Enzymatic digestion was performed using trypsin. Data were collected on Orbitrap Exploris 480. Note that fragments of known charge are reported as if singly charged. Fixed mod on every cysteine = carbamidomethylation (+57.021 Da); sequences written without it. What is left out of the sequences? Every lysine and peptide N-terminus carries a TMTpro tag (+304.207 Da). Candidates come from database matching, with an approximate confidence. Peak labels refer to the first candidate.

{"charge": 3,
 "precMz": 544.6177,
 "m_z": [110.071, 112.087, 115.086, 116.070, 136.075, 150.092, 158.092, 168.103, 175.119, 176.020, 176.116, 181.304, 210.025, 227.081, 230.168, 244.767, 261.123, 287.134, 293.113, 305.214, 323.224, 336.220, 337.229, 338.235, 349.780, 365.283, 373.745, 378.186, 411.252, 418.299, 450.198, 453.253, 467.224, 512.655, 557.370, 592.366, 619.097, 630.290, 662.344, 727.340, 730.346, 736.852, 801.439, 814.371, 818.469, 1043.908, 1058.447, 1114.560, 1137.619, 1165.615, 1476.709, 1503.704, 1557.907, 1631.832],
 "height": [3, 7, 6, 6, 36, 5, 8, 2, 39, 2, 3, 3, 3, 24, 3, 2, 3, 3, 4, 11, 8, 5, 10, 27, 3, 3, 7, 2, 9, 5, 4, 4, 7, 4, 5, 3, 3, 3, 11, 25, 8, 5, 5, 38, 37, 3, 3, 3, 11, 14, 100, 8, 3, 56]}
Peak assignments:
* 1631.832 = p
* 175.119 = y1
* 814.371 = y6
* 818.469 = b4
* 136.075 = Y immonium
* 727.340 = y5
* 1165.615 = b7
* 305.214 = tag ion
* 1137.619 = a7
* 158.092 = y1-NH3
* 112.087 = R-NH3 immonium
* 467.224 = y3
* 418.299 = b1
* 557.370 = b2-NH3
* 801.439 = b4-NH3
* 450.198 = y3-NH3
* 453.253 = b5++
* 287.134 = y2-NH3
* 630.290 = y4
* 1058.447 = y8
Suggested sequence: LREDSPYYER (0.99)
Modified residues: only the fixed ones
Precursor error: +2.3 ppm
Explained intensity: 52%
Order not fixed by the main ion series: E3-D4, Y8-E9